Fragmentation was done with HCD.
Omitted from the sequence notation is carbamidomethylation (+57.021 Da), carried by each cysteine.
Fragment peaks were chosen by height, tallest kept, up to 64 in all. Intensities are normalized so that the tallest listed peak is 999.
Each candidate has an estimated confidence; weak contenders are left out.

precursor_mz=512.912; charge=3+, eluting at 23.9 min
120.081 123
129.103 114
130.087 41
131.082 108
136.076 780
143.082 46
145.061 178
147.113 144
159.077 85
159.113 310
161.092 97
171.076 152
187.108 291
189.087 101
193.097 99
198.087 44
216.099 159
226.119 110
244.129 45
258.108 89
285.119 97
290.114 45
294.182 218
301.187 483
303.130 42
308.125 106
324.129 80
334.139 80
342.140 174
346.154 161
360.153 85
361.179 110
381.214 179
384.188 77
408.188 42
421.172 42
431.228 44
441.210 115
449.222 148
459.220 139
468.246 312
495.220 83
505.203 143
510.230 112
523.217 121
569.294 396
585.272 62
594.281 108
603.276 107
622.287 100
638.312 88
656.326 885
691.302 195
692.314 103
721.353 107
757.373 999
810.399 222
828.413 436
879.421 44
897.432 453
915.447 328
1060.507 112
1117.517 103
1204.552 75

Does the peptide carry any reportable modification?
None.

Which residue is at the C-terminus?
K, that is, lysine.

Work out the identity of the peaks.
147.113: y1 +K
294.182: y2 +F
381.214: y3 +S
468.246: y4 +S
569.294: y5 +T
656.326: y6 +S
757.373: y7 +T
828.413: y8 +A
915.447: y9 +S
187.108: b2 +VS
244.129: b3 +G
459.220: b6 +ASG
622.287: b7 +Y
129.103: y1-H2O
130.087: y1-NH3
638.312: y6-H2O
810.399: y8-H2O
897.432: y9-H2O
449.222: y9-H2O^2
1060.507: y10-H2O
1117.517: y11-H2O
1204.552: y12-H2O
603.276: y12-NH3^2
226.119: b3-H2O
384.188: b5-H2O
441.210: b6-H2O
691.302: b8-H2O
159.113: a2
431.228: a6
131.082: internal-AS-CO
145.061: internal-SG
159.077: internal-AS
161.092: internal-TS-CO
171.076: internal-TS-H2O
189.087: internal-TS
198.087: internal-SGA-H2O
216.099: internal-SGA
290.114: internal-SGY-H2O
303.130: internal-SGAS
308.125: internal-SGY
120.081: Imm-F
136.076: Imm-Y

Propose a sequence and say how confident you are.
{"VSGASGYSATSTSSFK": "confident"}

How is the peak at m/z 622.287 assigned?
mz=622.287; ion=b7; description=the first 7 residues (VSGASGY), charge 1+

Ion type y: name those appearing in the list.
y1, y2, y3, y4, y5, y6, y7, y8 and y9.

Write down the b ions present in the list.
b2, b3, b6 and b7.

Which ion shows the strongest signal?
What appears at m/z 757.373 is y7, namely the last 7 residues (TSTSSFK), charge 1+.